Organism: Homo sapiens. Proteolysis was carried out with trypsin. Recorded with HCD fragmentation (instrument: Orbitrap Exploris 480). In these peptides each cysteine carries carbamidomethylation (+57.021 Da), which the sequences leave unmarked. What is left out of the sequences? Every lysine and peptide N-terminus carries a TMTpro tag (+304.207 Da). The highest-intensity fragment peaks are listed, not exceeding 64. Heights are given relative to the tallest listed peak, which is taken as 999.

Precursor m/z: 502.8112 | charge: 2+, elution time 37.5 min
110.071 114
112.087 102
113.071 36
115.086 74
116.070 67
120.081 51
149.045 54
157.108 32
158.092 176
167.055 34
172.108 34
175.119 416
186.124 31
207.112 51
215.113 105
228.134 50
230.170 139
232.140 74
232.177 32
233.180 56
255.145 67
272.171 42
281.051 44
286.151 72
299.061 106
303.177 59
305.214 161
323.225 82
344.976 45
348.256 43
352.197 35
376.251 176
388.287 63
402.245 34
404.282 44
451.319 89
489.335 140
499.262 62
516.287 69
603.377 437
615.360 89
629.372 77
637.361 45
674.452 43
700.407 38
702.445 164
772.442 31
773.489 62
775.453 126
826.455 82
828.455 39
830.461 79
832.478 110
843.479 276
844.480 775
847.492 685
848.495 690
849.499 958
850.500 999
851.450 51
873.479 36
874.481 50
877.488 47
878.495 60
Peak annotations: 175.119: y1; 232.140: y2; 303.177: y3; 402.245: y4; 516.287: y5; 629.372: y6; 376.251: b1; 489.335: b2; 603.377: b3; 702.445: b4; 773.489: b5; 157.108: y1-H2O; 158.092: y1-NH3; 215.113: y2-NH3; 286.151: y3-NH3; 499.262: y5-NH3; 348.256: a1; 674.452: a4; 228.134: internal VAG; 112.087: Imm-R-NH3; 305.214: whole tag
Possible peptides: {"AINVAGR": "confident"}
Modifications: only the fixed ones; Chemical formula: C37[13C]7H78N12[15N]2O12; Precursor error: -2.1 ppm; Intensity explained: 28%; Taxon: Homo sapiens; Neutral mass: 1003.608 Da; Order taken from the database: none